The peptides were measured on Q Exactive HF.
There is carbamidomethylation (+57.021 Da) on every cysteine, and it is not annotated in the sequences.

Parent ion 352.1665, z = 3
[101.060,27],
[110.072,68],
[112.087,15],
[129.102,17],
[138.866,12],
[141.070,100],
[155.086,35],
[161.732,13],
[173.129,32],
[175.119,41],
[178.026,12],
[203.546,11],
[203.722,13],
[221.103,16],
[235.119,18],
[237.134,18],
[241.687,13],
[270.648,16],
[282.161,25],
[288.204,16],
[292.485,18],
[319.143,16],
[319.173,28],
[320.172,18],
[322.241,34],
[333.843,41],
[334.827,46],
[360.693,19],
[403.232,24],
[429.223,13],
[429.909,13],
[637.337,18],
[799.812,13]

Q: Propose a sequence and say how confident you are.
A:
- VHT[Phospho]PHLDR	very strong

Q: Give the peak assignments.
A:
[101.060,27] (?),
[110.072,68] (Imm-H),
[112.087,15] (Imm-R-NH3),
[129.102,17] (?),
[138.866,12] (?),
[141.070,100] (?),
[155.086,35] (?),
[161.732,13] (?),
[173.129,32] (?),
[175.119,41] (y1),
[178.026,12] (?),
[203.546,11] (?),
[203.722,13] (?),
[221.103,16] (?),
[235.119,18] (?),
[237.134,18] (b2),
[241.687,13] (?),
[270.648,16] (y4++),
[282.161,25] (?),
[288.204,16] (?),
[292.485,18] (?),
[319.143,16] (y7+++),
[319.173,28] (y5++),
[320.172,18] (b3-H3PO4),
[322.241,34] (?),
[333.843,41] (?),
[334.827,46] (?),
[360.693,19] (y6-H3PO4++),
[403.232,24] (y3),
[429.223,13] (y7-H3PO4++),
[429.909,13] (?),
[637.337,18] (y5),
[799.812,13] (?)